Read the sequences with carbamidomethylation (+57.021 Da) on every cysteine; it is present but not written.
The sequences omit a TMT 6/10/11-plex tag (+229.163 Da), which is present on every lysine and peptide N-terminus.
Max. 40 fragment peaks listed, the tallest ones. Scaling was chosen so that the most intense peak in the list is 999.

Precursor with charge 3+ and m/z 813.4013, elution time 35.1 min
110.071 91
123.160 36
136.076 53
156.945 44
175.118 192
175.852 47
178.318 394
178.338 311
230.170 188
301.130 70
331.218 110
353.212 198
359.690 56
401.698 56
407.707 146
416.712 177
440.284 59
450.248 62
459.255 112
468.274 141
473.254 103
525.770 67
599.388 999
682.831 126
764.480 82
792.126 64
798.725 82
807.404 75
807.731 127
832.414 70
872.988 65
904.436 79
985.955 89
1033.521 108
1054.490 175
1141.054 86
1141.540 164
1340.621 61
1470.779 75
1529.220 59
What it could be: {"THYSNIEANESEEVRQFR": "confident"}
Modified residues: only the fixed ones
Backbone bonds with an ion: 11 of 17
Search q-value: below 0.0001
Protein match: Calpain small subunit 1 (CAPNS1, P04632)
Protein positions: 85-102
Taxon: Homo sapiens
Measured neutral mass: 2437.182 Da
Stretches of unproven order: A8-E10, S11-E13, V14-R15, Q16-F17
Peak identities:
110.071 91 Imm-H
123.160 36 unassigned
136.076 53 Imm-Y
156.945 44 unassigned
175.118 192 y1
175.852 47 unassigned
178.318 394 unassigned
178.338 311 unassigned
230.170 188 cleaved tag
301.130 70 int HY
331.218 110 b1
353.212 198 y5++
359.690 56 b4++
401.698 56 unassigned
407.707 146 b5-H2O++
416.712 177 b5++
440.284 59 a2
450.248 62 y3
459.255 112 unassigned
468.274 141 b2
473.254 103 b6++
525.770 67 y8++
599.388 999 unassigned
682.831 126 y11++
764.480 82 unassigned
792.126 64 unassigned
798.725 82 unassigned
807.404 75 prec-H2O+++
807.731 127 prec-NH3+++
832.414 70 b5
872.988 65 unassigned
904.436 79 y15++
985.955 89 y16++
1033.521 108 y8-NH3
1054.490 175 y17++
1141.054 86 unassigned
1141.540 164 unassigned
1340.621 61 unassigned
1470.779 75 unassigned
1529.220 59 unassigned

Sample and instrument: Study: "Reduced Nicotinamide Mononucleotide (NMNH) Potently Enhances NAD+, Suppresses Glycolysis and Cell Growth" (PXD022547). The sample originates from Homo sapiens. Sample conditions: material: cultured cells. Peptides were produced with trypsin as the protease. Spectra from Orbitrap Fusion Lumos, fragmentation method HCD.